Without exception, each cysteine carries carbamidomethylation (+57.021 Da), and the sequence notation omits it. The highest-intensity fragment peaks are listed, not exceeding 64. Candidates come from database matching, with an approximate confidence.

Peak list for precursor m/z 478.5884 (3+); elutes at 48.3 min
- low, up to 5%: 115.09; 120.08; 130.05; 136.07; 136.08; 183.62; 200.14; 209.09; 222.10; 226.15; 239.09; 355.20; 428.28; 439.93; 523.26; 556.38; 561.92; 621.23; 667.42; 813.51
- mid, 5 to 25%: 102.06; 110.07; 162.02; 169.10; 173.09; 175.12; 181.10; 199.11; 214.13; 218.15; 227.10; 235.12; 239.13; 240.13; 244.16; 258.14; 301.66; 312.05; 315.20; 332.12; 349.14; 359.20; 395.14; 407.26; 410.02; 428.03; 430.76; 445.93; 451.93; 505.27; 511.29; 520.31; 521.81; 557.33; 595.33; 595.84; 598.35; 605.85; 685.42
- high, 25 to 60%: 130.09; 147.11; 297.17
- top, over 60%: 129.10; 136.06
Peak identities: no ion series assigned
Leading candidate: unassigned
Neutral mass: 1432.743 Da

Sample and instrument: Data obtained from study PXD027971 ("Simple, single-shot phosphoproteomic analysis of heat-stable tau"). The study's record names Macaca mulatta and Rattus norvegicus. The study develops an antibody-free, single-shot LC-MS/MS method to profile phosphorylation across the whole heat-stable tau protein, first in young versus aged rat frontal cortex and then in rhesus macaque prefrontal cortex. Macaques of different ages, young (<18 years) and aged (>18 years), including an aged animal with known low tau phosphorylation, were analysed. Each sample was run as total lysate and after TiO2 phosphopeptide enrichment, using either DTT or TCEP reduction. Recorded for this sample: material: dorsolateral prefrontal cortex; time: 7 years of age; age group: young; extract: heat-stable fraction, TiO2 phosphopeptide enrichment. Digested with trypsin. Source instrument: Q Exactive.